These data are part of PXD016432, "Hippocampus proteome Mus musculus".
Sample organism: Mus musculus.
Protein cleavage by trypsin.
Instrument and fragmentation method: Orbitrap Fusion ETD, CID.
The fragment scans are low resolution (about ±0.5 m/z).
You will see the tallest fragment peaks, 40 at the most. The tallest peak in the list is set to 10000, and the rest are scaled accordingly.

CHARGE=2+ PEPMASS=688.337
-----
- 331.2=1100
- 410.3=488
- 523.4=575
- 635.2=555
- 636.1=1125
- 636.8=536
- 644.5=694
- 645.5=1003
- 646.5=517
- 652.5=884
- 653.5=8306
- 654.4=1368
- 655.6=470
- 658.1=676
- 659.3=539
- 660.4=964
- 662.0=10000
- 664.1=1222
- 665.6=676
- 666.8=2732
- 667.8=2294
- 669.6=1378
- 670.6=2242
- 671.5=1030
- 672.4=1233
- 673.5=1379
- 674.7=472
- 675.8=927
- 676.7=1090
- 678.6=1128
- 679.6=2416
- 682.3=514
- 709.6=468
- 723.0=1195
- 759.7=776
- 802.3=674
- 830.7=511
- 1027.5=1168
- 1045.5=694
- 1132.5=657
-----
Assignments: nothing assigned
Ranked matches: no peptide assigned